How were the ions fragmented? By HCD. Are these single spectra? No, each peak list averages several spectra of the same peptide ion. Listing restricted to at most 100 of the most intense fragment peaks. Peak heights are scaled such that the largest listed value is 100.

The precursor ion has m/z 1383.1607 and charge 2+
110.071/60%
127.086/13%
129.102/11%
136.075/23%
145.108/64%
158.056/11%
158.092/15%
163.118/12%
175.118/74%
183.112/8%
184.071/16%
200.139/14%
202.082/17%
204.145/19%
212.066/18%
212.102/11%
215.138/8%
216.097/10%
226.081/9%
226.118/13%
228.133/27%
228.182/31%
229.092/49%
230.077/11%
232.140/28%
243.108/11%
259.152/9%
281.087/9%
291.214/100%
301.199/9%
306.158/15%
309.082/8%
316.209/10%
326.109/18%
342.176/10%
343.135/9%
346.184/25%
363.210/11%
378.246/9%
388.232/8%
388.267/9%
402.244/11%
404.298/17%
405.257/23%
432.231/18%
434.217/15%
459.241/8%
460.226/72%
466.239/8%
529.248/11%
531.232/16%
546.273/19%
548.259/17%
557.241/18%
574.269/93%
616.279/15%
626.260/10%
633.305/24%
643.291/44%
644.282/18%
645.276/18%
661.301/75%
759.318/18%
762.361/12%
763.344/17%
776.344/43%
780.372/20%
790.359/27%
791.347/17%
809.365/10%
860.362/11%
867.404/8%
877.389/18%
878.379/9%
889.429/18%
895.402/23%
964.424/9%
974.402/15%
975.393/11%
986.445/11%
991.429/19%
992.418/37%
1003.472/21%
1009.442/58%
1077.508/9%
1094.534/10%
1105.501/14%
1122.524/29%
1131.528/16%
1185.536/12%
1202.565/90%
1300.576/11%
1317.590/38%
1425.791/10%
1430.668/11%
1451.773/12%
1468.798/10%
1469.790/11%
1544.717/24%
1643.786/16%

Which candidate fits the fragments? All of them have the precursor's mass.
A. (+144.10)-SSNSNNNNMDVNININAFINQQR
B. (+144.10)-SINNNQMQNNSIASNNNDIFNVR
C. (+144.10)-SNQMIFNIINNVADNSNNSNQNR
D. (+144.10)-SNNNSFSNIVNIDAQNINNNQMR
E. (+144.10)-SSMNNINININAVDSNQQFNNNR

The answer is D. Matched fragment ions of the b and y series: 2 for A, 4 for B, 3 for C, 21 for D and 3 for E.

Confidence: very high
Peaks accounted for:
145.108 → cleaved tag
158.092 → y1-NH3
175.118 → y1
184.071 → internal NS-H2O
200.139 → internal NI-CO
202.082 → internal NS
204.145 → a1
228.133 → internal NI
229.092 → internal NN
232.140 → b1
243.108 → internal QN
306.158 → y2
342.176 → internal NIN
343.135 → internal NNN
346.184 → b2
432.231 → a3
434.217 → y3
460.226 → b3
531.232 → y4-NH3
546.273 → a4
548.259 → y4
557.241 → b4-NH3
574.269 → b4
633.305 → a5
643.291 → b5-H2O
645.276 → y5-NH3
661.301 → b5
759.318 → y6-NH3
776.344 → y6
790.359 → b6-H2O
791.347 → b6-NH3
867.404 → a7
877.389 → b7-H2O
878.379 → b7-NH3
889.429 → y7
895.402 → b7
986.445 → y8-NH3
991.429 → b8-H2O
992.418 → b8-NH3
1003.472 → y8
1009.442 → b8
1094.534 → a9
1105.501 → b9-NH3
1122.524 → b9
1131.528 → y9
1185.536 → y10-NH3
1202.565 → y10
1300.576 → y11-NH3
1317.590 → y11
1430.668 → y12
1544.717 → y13
1643.786 → y14